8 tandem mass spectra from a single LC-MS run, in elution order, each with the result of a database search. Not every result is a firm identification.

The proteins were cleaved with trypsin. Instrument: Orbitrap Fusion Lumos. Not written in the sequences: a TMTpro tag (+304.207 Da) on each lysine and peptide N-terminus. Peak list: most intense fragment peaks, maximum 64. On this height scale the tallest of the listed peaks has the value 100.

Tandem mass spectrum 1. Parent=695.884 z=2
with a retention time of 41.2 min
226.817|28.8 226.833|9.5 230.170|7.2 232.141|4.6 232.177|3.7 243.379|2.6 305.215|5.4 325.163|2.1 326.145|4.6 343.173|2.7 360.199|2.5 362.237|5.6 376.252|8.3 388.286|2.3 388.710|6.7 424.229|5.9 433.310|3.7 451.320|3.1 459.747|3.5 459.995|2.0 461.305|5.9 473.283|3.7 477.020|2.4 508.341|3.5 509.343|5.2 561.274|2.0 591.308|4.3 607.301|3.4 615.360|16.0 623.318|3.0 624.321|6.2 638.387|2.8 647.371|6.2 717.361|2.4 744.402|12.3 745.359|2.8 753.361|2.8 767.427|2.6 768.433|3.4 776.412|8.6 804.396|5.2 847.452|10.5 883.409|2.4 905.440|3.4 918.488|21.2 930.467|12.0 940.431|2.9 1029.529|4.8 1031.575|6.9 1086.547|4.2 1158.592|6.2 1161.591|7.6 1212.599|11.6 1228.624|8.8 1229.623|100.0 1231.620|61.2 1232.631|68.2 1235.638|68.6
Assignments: {"918.49": "b7", "615.36": "y6", "744.40": "y7", "930.47": "y9", "847.45": "b6", "776.41": "b5", "1031.58": "b8", "647.37": "b4", "461.31": "b2", "362.24": "b1", "305.22": "whole tag", "1029.53": "y10", "232.14": "y2", "473.28": "y4", "433.31": "a2", "343.17": "y3-17", "360.20": "y3"}
Peptide: GVGEEAAIQGR (0.99)
Theoretical neutral mass: 1389.7537 Da
Peptide ends: one end was not made by the enzyme

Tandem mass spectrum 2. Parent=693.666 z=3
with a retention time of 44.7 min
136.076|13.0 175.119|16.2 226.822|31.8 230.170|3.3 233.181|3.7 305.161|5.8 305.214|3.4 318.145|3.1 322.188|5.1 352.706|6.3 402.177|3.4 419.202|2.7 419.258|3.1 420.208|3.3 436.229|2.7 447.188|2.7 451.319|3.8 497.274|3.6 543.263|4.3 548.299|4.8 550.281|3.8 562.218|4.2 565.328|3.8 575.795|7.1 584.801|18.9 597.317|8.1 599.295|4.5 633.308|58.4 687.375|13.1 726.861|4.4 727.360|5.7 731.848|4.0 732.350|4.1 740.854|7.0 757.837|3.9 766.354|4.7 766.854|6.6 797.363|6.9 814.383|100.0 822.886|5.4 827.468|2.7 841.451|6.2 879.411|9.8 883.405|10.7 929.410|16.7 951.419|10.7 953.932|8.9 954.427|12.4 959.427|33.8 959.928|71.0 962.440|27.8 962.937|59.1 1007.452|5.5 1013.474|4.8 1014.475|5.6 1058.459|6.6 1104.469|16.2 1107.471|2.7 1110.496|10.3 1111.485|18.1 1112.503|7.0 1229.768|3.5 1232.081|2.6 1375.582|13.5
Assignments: {"814.38": "y7", "633.31": "b8^2", "929.41": "y8", "175.12": "y1", "1375.58": "y12", "687.38": "b3-17", "136.08": "imm Y", "879.41": "b13^2", "575.80": "b7^2", "740.85": "b11^2", "797.36": "y7-17", "1058.46": "y9", "766.85": "y13^2+i", "352.71": "b3^2", "841.45": "b5-17", "305.16": "y2-17", "322.19": "y2", "548.30": "b2", "766.35": "y13^2", "599.30": "y4", "562.22": "internal-PGYEN[Deamidated]", "732.35": "b11-17^2", "731.85": "b11-18^2", "757.84": "y13-17^2", "305.21": "whole tag", "419.26": "b1", "318.15": "internal-PGY", "436.23": "y3", "447.19": "internal-PGYE", "419.20": "y3-17"}
Peptide: NERPGYEN[Deamidated]GGTYNFR (0.99)
Theoretical neutral mass: 2077.9778 Da

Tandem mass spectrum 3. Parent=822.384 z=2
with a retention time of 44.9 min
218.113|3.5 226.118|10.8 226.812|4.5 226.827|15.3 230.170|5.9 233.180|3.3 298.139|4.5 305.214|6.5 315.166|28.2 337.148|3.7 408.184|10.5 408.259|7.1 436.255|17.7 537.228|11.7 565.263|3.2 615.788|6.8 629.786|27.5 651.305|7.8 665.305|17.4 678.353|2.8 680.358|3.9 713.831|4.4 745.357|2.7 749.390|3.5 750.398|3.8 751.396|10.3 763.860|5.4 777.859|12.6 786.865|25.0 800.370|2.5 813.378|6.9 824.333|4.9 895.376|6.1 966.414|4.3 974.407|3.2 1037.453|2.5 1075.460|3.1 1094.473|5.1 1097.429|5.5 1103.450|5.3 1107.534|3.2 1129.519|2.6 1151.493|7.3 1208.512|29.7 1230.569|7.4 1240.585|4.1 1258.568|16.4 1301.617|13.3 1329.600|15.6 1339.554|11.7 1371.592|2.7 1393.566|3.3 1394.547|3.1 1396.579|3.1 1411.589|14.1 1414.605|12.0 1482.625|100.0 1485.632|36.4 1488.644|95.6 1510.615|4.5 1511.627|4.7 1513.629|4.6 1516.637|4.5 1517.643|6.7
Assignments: {"1208.51": "y14", "315.17": "y3", "436.26": "b1", "1258.57": "b11", "1329.60": "b12", "1301.62": "a12", "537.23": "y5", "1230.57": "a11", "1151.49": "y13", "408.26": "a1", "813.38": "parent-18^2", "305.21": "whole tag", "895.38": "y9", "1094.47": "y12", "824.33": "y8", "298.14": "y3-17", "966.41": "y10", "218.11": "y2", "749.39": "b6", "1107.53": "b10", "678.35": "b5", "1037.45": "y11"}
Peptide: MGGGAAAGTEEAPQA + a sodium ion in place of a proton (+21.982 Da) (site open) (0.90)

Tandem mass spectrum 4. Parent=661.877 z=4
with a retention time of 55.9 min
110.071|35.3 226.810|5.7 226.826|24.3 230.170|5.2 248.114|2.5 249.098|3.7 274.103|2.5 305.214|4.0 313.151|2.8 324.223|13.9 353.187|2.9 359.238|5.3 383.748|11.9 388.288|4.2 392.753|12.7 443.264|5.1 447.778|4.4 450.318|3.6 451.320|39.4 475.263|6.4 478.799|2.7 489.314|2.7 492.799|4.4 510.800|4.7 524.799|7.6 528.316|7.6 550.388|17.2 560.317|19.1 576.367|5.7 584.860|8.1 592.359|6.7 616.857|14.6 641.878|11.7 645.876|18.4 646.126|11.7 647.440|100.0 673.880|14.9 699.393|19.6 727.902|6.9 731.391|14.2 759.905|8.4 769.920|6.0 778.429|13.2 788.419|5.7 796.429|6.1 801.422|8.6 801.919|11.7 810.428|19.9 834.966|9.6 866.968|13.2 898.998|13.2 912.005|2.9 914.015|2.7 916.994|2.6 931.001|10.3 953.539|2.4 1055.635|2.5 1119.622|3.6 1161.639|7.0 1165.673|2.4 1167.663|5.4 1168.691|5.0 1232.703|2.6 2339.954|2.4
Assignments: {"647.44": "y3", "451.32": "y1", "110.07": "imm H", "810.43": "b12^2", "560.32": "b7^2", "645.88": "parent-64^4", "550.39": "y2", "673.88": "b9^2", "616.86": "b8^2", "731.39": "b10^2", "324.22": "y3^2", "866.97": "b13^2", "392.75": "y4^2", "646.13": "parent-64^4+i", "801.92": "b12-17^2", "931.00": "b14^2", "801.42": "b12-18^2", "759.91": "b11^2", "524.80": "b6^2", "592.36": "y8^2", "475.26": "b5^2", "305.21": "whole tag", "1119.62": "b7", "353.19": "b3-17^2", "1232.70": "b8", "274.10": "internal-N[Deamidated]GT", "953.54": "y15-17^2"}
Peptide: RNM[Oxidation]INVALNN[Deamidated]GTLQHPVK (0.99)
Theoretical neutral mass: 2643.4776 Da

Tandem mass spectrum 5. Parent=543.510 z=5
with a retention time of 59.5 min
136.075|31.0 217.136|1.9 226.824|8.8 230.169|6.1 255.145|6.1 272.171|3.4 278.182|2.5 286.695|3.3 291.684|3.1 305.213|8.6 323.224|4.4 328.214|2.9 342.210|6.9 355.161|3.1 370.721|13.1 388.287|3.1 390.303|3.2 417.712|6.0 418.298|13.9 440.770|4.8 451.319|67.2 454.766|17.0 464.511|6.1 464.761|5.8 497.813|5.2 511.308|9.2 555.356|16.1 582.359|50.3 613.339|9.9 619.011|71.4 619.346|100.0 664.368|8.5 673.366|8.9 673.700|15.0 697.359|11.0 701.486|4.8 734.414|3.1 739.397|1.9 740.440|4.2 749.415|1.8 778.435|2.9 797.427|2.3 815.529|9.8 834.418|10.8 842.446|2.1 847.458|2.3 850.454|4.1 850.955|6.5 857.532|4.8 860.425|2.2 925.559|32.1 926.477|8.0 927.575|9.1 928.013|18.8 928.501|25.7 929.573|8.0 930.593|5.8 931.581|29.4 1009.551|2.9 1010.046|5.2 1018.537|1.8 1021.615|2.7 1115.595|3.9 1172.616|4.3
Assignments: {"619.35": "b15^3+i", "619.01": "b15^3", "451.32": "y1", "582.36": "y2", "136.08": "imm Y", "928.01": "b15^2", "454.77": "b6^2", "555.36": "b2", "673.70": "b16^3+i", "418.30": "b1", "370.72": "b4^2", "511.31": "b7^2", "673.37": "b16^3", "305.21": "whole tag", "664.37": "b10-17^2", "342.21": "b3^2", "1010.05": "b16^2+i", "740.44": "b4", "390.30": "a1", "291.68": "y2^2", "355.16": "internal-PAAD", "734.41": "y10^2", "1009.55": "b16^2", "1021.62": "b7", "278.18": "b2^2"}
Peptide: LHQGPALHSVRPAADYLMK selected as M+1 (0.99)
Theoretical neutral mass: 2711.5191 Da

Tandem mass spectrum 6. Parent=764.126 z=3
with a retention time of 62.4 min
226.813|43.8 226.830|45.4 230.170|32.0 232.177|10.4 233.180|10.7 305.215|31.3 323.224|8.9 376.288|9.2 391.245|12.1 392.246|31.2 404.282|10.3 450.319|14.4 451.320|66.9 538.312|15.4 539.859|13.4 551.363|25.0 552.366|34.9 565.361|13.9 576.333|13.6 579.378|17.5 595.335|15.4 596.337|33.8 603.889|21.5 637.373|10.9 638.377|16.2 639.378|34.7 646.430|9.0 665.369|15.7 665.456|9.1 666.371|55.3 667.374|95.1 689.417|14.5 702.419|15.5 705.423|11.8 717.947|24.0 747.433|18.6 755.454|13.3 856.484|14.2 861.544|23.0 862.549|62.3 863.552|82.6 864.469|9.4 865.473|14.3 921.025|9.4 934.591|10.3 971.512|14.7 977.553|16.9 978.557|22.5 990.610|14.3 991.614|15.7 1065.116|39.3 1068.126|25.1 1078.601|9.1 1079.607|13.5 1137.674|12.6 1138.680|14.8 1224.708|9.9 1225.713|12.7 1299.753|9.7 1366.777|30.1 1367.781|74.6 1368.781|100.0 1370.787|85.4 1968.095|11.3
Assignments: {"451.32": "y1", "305.22": "whole tag", "717.95": "b7^2", "603.89": "b5^2", "971.51": "y5", "856.48": "y4", "565.36": "y2", "539.86": "b4^2", "404.28": "b1", "376.29": "a1"}
Peptide: VLKEQIN[Deamidated]QYNK (0.75)

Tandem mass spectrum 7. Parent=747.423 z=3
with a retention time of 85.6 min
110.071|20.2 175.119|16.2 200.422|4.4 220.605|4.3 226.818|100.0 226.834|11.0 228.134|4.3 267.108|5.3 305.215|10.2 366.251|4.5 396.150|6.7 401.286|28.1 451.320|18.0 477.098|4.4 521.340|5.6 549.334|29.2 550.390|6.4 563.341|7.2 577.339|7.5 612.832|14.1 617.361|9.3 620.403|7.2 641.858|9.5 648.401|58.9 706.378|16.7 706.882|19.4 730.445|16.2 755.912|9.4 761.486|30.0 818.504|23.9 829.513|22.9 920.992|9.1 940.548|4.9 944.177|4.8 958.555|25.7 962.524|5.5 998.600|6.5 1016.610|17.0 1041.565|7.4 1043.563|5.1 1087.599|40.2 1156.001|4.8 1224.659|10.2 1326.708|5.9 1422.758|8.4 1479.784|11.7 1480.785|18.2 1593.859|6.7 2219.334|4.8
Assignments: {"648.40": "b3", "1087.60": "y9", "761.49": "b4", "549.33": "b2", "401.29": "y3", "958.56": "y8", "818.50": "b5", "829.51": "y7", "110.07": "imm H", "706.88": "b10^2+i", "1480.79": "y13+i", "1016.61": "b7", "706.38": "b10^2", "730.45": "y6", "175.12": "y1", "612.83": "y10^2", "1479.78": "y13", "1224.66": "y10", "305.22": "whole tag", "641.86": "b9^2", "755.91": "b11^2", "617.36": "y5", "1422.76": "y12", "577.34": "b8^2", "620.40": "a3", "396.15": "internal-HEE", "998.60": "b7-18", "521.34": "a2", "267.11": "internal-HE", "940.55": "y8-18"}
Peptide: PFVLGPTHEEVITDLIR (0.99)
Theoretical neutral mass: 2239.2537 Da

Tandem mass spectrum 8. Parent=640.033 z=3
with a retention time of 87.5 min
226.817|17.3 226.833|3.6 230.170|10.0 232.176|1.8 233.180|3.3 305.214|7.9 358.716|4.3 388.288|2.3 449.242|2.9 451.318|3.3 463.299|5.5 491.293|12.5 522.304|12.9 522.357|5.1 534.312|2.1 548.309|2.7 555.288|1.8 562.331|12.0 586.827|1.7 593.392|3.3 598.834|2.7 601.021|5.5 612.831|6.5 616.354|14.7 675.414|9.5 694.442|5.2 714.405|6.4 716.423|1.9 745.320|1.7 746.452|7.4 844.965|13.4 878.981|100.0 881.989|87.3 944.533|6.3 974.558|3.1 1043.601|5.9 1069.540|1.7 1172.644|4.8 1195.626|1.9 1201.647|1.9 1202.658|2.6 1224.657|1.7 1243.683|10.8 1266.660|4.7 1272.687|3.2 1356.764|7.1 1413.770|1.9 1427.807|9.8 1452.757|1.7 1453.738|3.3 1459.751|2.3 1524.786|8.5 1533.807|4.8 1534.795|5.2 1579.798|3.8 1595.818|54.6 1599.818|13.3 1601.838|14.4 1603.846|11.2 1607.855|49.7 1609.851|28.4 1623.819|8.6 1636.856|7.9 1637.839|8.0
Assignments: {"522.30": "y7^2", "491.29": "b1", "562.33": "b2", "1243.68": "y9", "1427.81": "y11", "675.41": "b3", "305.21": "whole tag", "746.45": "b4", "1356.76": "y10", "714.41": "y11^2", "944.53": "y6", "1043.60": "y7", "463.30": "a1", "694.44": "y4", "522.36": "y2", "1172.64": "y8", "593.39": "y3", "974.56": "b6", "1224.66": "b8", "586.83": "y8^2"}
Peptide: WALAEVVETAKA plus a sodium ion in place of a proton (+21.982 Da), site not determined (0.90)